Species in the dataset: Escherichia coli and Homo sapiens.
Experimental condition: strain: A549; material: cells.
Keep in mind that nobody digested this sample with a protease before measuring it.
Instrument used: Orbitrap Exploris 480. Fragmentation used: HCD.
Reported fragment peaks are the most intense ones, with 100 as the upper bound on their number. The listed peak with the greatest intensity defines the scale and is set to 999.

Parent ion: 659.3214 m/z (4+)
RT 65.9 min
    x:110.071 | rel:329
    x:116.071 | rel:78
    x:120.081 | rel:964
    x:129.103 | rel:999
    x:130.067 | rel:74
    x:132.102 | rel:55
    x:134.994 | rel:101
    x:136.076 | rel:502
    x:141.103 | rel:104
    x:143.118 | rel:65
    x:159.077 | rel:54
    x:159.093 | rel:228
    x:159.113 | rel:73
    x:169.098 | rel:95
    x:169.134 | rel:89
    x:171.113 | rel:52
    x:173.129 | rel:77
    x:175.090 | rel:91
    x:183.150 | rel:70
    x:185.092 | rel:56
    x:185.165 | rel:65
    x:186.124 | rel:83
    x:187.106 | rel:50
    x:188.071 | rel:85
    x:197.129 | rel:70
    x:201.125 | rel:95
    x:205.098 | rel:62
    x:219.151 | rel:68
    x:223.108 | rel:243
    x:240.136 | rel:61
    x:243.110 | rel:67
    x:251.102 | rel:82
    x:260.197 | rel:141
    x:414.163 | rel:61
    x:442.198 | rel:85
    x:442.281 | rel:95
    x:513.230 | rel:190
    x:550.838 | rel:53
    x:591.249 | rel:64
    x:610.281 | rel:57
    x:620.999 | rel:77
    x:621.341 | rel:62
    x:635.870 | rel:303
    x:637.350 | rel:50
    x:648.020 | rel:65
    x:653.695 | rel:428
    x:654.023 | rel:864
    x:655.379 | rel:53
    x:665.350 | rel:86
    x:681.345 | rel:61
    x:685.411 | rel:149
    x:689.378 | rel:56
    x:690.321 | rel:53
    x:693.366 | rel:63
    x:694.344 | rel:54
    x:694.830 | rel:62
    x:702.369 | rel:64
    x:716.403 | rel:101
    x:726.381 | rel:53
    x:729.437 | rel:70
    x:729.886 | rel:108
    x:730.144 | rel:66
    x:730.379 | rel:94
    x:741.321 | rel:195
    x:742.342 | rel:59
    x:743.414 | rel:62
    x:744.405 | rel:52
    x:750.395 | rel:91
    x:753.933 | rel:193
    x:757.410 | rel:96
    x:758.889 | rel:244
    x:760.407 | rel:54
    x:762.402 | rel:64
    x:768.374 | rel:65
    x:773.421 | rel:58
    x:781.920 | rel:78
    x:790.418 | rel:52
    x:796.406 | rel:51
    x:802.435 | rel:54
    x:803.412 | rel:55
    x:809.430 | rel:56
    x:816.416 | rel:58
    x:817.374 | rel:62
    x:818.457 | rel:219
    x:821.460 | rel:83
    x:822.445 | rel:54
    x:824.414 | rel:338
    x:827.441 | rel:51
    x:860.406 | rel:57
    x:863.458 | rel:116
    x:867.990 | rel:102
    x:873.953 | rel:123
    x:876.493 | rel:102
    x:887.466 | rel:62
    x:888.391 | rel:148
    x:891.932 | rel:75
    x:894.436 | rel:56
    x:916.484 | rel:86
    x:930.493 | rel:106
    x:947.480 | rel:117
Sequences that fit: {"APSADAPMFVMGVNHEKYDNSLKI": "very strong"}
Modifications: none
Chemical formula: C116H180N30O36S2
Explained intensity: 31%
Source protein: Glyceraldehyde-3-phosphate dehydrogenase (GAPDH, P04406)
Position in protein: 123-146
Precursor neutral mass: 2633.256 Da
Residues whose order the peaks leave open: A1-P2, S3-D5, V13-K17, D19-L22
Peaks accounted for: 110.071 Imm-H, 120.081 Imm-F, 132.102 y1, 136.076 Imm-Y, 141.103 a2, 169.098 b2, 260.197 y2, 442.198 b5, 513.230 b6, 610.281 b7, 689.378 y6, 730.379 y12^2, 741.321 b8, 758.889 y13^2, 824.414 y14^2, 873.953 y15^2, 888.391 b9, 891.932 b17^2, 947.480 y16^2